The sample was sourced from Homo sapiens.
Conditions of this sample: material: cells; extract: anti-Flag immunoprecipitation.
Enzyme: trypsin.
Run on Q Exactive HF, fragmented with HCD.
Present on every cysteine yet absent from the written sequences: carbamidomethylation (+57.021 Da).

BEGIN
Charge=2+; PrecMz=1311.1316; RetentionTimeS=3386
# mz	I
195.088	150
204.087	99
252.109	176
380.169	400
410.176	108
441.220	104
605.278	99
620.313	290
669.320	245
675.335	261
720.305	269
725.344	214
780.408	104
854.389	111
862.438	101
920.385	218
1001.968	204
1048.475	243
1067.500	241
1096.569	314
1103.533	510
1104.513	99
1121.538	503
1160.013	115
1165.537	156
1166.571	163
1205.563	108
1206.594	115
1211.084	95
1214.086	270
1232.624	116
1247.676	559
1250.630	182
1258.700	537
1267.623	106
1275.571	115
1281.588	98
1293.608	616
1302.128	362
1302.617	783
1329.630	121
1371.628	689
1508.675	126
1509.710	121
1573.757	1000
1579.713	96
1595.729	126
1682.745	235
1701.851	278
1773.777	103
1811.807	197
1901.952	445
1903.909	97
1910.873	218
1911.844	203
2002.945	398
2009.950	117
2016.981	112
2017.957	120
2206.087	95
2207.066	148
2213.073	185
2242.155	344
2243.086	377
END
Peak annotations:
  441.220 y3 +HER
  725.344 y5 +FH
  854.389 y6 +E
  1067.500 y8 +NV
  1166.571 y9 +V
  1329.630 y10 +Y
  1573.757 y12 +PF
  1701.851 y13 +K
  1121.538 y19^2
  1214.086 y21^2 +GQ
  195.088 b2 +GH
  252.109 b3 +G
  380.169 b4 +Q
  605.278 b7 +PGA
  720.305 b8 +D
  920.385 b10 +AE
  1048.475 b11 +K
  1205.563 y21-NH3^2
  1275.571 b13-NH3
  1302.617 precursor-NH3^2
Interpretation: GHGQPGADAEKPFYVNVEFHHER (0.90)
Chemical formula: C117H165N35O35 | Monoisotopic mass: 2620.2207 Da | Precursor error: +10.6 ppm | Share of listed intensity explained: 36% | Backbone bonds with an ion: 13 of 22 | Species: Homo sapiens | Measured neutral mass: 2620.249 Da | Stretches of unproven order: G1-H2, P5-A7, A9-E10, P12-F13, N16-V17, F19-H20, H21-R23